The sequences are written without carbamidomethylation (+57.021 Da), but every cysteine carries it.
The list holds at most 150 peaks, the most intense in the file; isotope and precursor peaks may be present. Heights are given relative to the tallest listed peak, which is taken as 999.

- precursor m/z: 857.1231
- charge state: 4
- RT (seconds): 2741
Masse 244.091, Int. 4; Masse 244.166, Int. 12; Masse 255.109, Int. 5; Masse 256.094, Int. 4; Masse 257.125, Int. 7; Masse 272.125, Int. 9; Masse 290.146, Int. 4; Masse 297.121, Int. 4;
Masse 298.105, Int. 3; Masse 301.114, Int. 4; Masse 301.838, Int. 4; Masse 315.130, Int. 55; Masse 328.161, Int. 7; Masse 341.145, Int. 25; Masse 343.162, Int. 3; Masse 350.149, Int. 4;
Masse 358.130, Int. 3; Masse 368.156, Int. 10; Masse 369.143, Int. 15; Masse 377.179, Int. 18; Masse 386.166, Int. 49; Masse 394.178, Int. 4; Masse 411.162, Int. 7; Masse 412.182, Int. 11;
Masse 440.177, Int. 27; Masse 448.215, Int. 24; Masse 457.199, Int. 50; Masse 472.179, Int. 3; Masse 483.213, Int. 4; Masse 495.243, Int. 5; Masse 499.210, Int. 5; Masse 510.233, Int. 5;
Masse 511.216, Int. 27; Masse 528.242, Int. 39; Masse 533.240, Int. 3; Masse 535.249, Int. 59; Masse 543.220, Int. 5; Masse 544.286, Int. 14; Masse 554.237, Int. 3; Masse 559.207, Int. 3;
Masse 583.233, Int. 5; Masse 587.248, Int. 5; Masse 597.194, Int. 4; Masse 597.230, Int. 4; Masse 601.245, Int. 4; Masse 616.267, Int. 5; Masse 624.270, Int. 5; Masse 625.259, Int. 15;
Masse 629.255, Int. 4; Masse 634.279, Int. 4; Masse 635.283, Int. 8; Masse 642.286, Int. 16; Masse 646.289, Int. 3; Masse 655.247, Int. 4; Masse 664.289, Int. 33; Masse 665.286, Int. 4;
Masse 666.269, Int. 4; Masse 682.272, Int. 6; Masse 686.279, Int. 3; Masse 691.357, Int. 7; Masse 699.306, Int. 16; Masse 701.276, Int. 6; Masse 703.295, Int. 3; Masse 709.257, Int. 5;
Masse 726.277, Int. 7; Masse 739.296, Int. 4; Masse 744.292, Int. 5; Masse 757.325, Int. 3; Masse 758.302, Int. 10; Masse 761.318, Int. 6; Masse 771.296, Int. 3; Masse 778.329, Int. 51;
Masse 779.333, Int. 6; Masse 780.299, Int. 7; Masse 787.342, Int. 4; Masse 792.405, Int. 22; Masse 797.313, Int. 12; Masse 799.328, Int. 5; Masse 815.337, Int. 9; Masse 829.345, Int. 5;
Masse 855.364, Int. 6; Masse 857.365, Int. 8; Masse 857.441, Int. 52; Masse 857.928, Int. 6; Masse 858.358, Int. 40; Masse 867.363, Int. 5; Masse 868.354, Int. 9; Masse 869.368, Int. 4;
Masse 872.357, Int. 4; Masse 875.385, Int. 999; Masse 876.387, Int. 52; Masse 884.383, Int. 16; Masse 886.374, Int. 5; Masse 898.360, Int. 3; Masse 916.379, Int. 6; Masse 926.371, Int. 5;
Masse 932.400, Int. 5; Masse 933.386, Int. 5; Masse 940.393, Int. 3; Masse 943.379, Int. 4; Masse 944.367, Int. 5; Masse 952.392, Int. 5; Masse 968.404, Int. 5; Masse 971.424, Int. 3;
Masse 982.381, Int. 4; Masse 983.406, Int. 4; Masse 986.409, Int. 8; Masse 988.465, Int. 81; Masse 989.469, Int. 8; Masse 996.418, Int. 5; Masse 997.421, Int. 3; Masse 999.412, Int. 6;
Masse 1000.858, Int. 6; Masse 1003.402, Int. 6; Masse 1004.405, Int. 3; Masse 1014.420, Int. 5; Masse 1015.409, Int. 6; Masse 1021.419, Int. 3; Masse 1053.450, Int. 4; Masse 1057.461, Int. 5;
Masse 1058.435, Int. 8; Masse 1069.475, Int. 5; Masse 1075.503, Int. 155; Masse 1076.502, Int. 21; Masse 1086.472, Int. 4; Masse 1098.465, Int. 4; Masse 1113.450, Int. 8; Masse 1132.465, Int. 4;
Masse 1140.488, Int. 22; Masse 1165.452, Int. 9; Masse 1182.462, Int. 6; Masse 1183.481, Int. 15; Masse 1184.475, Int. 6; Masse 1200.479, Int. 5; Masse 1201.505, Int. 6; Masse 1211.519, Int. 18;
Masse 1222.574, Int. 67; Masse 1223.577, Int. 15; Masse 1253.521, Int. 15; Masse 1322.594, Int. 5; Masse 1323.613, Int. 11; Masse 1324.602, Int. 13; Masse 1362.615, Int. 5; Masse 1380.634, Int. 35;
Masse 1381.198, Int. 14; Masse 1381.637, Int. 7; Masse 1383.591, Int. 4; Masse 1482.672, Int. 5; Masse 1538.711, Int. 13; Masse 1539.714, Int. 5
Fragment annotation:
internal QD: 244.091
internal AAN: 257.125
internal AEA: 272.125
y2: 290.146
b3-H2O: 297.121
b3-NH3: 298.105
internal GQD: 301.114
b3: 315.130
internal AAAN: 328.161
internal PNE: 341.145
internal AEAA: 343.162
b4-H2O: 368.156
b4-NH3: 369.143
y3: 377.179
b4: 386.166
b5-NH3: 440.177
y4: 448.215
b5: 457.199
b6-H2O: 510.233
b6-NH3: 511.216
b6: 528.242
y5: 535.249
b7-H2O: 624.270
b7-NH3: 625.259
b7: 642.286
y6-H2O: 646.289
y6: 664.289
y6 M+1: 665.286
b8-NH3: 682.272
b8: 699.306
b9-NH3: 739.296
y7-NH3: 761.318
y7: 778.329
y7 M+1: 779.333
b10-NH3: 867.363
y8: 875.385
y8 M+1: 876.387
b10: 884.383
a11: 971.424
b11-NH3: 982.381
y9: 988.465
y9 M+1: 989.469
b11: 999.412
y21-NH3 2+: 1069.475
y10: 1075.503
y10 M+1: 1076.502
b13: 1113.450
b14-H2O: 1182.462
b14-NH3: 1183.481
b14-NH3 M+1: 1184.475
b14: 1200.479
y11: 1222.574
y11 M+1: 1223.577
b15-H2O: 1253.521
y12: 1323.613
y13-H2O: 1362.615
y13: 1380.634
y13 M+1: 1381.637
y29-H2O 2+: 1383.591
y15: 1538.711
y15 M+1: 1539.714
Candidates:
- NAEAAANGGQDGGSAQADNSTGTGTFSLPNESASDR (firm, 99%)
Chemical formula: C134H209N45O61
Mass error: -0.1 ppm
Bond coverage: 23 of 35
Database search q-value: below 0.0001
From protein: Uncharacterized protein (SMACR_06019, A0A8S8ZE24)
Position in protein: 54-89
Neutral mass: 3424.463 Da
Order taken from the database: N1-E3, G9-Q10, A15-T21, G22-T23, D35-R36
Probably co-isolated: GAFDLASTNDVTESCK, charge 2, m/z 857.88; its peaks: y3 394.178, y9 1053.450, y10 1140.488, y11 1211.519, y12 1324.602

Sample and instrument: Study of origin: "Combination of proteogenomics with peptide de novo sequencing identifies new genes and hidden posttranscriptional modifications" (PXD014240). organism=Sordaria macrospora. Sample conditions: strain: R19027 (wild type); genotype: wild type; genome: PRJNA391581; material: mycelium; time: 7 days; medium: BMM liquid medium; method: trypsin digestion, pH 8. The proteins were cleaved with trypsin.